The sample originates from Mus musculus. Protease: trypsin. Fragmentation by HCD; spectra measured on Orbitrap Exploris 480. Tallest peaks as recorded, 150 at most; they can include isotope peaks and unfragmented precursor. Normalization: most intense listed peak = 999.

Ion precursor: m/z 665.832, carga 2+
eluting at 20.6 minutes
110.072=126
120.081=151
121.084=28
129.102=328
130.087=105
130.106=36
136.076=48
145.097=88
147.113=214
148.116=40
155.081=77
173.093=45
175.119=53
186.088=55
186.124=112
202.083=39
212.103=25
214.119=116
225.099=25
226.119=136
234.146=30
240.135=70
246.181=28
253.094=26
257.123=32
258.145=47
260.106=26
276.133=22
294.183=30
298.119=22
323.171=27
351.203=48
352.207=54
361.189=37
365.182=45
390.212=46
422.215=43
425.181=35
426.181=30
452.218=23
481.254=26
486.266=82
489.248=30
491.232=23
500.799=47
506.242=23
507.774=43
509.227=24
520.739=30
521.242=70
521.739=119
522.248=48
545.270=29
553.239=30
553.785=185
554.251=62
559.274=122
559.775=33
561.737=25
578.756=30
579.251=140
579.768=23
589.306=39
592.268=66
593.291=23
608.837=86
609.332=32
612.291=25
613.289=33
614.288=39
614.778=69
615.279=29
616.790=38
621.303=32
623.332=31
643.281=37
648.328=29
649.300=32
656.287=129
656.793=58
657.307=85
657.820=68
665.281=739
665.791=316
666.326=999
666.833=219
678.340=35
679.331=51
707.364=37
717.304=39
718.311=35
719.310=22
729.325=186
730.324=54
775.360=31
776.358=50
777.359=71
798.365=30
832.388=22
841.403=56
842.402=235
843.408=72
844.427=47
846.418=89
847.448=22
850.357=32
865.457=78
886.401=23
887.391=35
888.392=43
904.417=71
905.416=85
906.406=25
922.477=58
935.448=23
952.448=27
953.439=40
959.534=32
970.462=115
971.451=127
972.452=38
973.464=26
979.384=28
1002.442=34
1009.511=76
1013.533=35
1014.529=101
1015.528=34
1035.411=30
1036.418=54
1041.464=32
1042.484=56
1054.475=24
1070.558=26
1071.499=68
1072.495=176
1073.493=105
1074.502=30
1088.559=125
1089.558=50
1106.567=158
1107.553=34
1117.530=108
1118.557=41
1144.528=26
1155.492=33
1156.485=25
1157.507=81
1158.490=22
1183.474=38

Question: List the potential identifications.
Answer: NVFQIHSDSQR
Estimated confidence: 99%

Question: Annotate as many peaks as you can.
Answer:
* 842.402 = y7+
* 729.325 = y6+
* 120.081 = immonium F
* 110.072 = immonium H
* 559.274 = y9++
* 214.119 = b2+
* 970.462 = y8+
* 186.124 = a2+
* 1117.530 = y9+
* 657.307 = prec-NH3++
* 843.408 = y7+ iso1
* 592.268 = y5+
* 730.324 = y6+ iso1
* 175.119 = y1+
* 390.212 = y3+
* 953.439 = y8-NH3+
* 361.189 = b3+
* 559.775 = y9++ iso1
* 489.248 = b4+
* 121.084 = immonium F iso1
* 952.448 = y8-H2O+

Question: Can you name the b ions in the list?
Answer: b2, b3 and b4.

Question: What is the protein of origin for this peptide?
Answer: SEC24 homolog D, COPII coat complex component (Sec24d, Q6NXL1), residues 662 to 672.